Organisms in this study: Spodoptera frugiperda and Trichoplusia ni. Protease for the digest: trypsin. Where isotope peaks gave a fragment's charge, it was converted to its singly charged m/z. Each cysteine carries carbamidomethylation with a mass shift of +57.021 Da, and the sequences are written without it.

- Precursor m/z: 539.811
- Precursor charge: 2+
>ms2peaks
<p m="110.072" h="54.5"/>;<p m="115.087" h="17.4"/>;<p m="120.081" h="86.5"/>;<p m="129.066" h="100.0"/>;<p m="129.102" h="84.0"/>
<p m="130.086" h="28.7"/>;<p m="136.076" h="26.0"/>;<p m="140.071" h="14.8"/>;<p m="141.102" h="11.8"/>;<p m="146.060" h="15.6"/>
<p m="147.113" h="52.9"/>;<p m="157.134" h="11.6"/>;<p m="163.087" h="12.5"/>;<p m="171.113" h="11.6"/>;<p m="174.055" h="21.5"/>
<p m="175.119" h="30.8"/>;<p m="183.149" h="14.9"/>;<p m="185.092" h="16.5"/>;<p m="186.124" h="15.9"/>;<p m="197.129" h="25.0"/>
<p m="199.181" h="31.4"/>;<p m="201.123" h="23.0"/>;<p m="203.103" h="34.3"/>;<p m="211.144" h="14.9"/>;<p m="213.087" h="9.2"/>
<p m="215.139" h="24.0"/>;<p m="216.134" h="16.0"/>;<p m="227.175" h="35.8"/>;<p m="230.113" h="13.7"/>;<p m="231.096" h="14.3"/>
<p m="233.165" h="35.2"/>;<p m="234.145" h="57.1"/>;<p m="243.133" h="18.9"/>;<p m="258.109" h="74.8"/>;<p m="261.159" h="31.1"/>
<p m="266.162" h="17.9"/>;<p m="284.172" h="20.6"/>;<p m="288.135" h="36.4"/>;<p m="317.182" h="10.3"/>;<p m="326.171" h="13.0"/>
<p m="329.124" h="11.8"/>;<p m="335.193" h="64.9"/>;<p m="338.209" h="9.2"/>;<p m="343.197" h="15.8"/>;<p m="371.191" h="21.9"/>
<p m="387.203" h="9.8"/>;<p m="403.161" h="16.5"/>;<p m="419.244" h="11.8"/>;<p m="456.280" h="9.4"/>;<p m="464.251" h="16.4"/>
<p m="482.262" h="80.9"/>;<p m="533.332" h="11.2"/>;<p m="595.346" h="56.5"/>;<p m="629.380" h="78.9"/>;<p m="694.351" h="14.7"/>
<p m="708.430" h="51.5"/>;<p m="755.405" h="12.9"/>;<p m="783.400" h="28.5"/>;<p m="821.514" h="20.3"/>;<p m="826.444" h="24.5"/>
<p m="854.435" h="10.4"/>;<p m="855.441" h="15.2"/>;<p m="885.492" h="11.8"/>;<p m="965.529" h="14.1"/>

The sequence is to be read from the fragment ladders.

The precursor is at m/z 539.811, its charge is 2+, and its neutral mass is 1077.607 Da.

We read the y series from the C-terminus, starting from water plus a proton (19.018):
y1 147.113: +128.095 = K
y2 234.145: +87.032 = S
y3 335.193: +101.048 = T
y4 482.262: +147.069 = F
y5 595.346: +113.084 = L/I
y6 708.430: +113.084 = L/I
y7 821.514: +113.084 = L/I
The whole peptide (MH+) lies 257.10 above the last y ion, matching a mass that would fit A + W, or C(+57.02) + P, or E + Q

b-ion ladder, read starting at the N-terminus, from a single proton (1.007):
b ion 129.066: +128.059 = a mass that would fit Q, or A + G
b ion 258.109: +129.043 = E
b ion 371.191: +113.082 = L/I

Putting the steps together: [128.059 Da]ELLLFTSK. This is not a full sequence. Leu and Ile weigh the same, so both are written L.

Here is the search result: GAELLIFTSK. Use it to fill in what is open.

128.059 = GA (calculated 128.059)
The whole peptide comes to 1077.607 Da, against 1077.607 measured.

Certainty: very strong
Marked peaks: 129.07 [b2] | 120.08 [F immonium] | 129.10 [y1-H2O] | 482.26 [y4] | 258.11 [b3] | 335.19 [y3] | 234.15 [y2] | 595.35 [y5] | 147.11 [y1] | 708.43 [y6] | 227.18 [int. LL] | 233.17 [int. IF-CO] | 199.18 [int. LL-CO] | 261.16 [int. IF] | 130.09 [y1-NH3] | 215.14 [int. EL-CO] | 371.19 [b4] | 821.51 [y7] | 243.13 [int. EL] | 464.25 [y4-H2O] | 216.13 [y2-H2O] | 343.20 [a4] | 230.11 [a3] | 317.18 [y3-H2O]